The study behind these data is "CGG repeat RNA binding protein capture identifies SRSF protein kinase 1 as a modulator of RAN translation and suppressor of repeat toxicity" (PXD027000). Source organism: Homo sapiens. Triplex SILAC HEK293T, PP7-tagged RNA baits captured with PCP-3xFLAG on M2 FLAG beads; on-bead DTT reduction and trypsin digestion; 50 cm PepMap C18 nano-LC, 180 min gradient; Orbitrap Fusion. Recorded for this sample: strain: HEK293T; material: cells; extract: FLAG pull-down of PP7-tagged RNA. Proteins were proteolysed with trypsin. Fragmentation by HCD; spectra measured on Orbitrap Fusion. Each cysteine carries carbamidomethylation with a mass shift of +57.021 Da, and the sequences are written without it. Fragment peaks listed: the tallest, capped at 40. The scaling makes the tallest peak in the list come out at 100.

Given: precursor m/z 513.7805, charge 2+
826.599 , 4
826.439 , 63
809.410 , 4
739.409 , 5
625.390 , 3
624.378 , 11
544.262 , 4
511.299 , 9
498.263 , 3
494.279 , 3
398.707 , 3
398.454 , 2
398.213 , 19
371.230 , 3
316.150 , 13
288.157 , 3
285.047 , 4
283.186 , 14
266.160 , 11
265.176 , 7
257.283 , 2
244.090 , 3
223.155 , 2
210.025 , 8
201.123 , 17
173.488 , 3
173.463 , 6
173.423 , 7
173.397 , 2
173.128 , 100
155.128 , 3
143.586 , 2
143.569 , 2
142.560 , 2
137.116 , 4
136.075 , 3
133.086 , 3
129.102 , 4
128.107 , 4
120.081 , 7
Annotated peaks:
155.128: y_1 +K(+8.01)
283.186: y_2 +Q
398.213: y_3 +D
511.299: y_4 +I
624.378: y_5 +L
739.409: y_6 +D
826.439: y_7 +S
201.123: b_2 +TV
288.157: b_3 +S
137.116: y_1-18
265.176: y_2-18
266.160: y_2-17
809.410: y_7-17
173.128: a_2
316.150: internal SDL
Putative peptide: TVSDLIDQK(+8.01)
Probability: 99%
Formula: C37[13C]6H75N9[15N]2O17
Calculated monoisotopic mass: 1025.5484 Da
Share of listed intensity explained: 76%
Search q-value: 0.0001
Neutral mass: 1025.546 Da
Order not shown by the fragments: T1-V2